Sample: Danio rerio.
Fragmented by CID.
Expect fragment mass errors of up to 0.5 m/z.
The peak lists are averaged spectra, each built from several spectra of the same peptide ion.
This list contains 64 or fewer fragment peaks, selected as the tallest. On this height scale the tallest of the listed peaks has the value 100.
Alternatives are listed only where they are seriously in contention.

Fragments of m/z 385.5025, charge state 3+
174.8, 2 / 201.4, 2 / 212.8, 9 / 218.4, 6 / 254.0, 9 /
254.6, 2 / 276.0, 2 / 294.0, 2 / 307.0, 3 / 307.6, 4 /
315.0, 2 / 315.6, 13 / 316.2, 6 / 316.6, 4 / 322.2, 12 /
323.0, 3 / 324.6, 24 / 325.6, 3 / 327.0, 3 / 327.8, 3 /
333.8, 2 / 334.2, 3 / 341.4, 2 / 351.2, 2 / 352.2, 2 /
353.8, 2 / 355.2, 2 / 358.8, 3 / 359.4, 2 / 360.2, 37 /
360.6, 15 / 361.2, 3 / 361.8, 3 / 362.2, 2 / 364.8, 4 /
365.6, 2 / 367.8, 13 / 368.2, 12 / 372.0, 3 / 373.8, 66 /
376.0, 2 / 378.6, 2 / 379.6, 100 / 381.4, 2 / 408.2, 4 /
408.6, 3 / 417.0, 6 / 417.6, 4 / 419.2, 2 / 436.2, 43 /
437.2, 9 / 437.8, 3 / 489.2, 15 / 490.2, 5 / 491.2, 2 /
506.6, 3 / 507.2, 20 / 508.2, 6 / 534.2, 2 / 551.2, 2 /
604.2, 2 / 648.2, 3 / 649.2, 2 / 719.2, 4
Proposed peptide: SCMNAESREK
Estimated confidence: strong
Chemical formula: C43H75N15O18S2 | Monoisotopic mass: 1153.4856 Da | Explained intensity: 52% | Bond coverage: 3 of 9 | Order not fixed by the main ion series: S1-M3, E6-K10
Marked peaks: b5++ = 254.0, b3+ = 322.2, y5++ = 324.6, y6++ = 360.2, prec-H2O+++ = 379.6, b4+ = 436.2, b4+ isotope = 437.2, b5-H2O+ = 489.2, b5-H2O+ isotope = 490.2, b5+ = 507.2, b5+ isotope = 508.2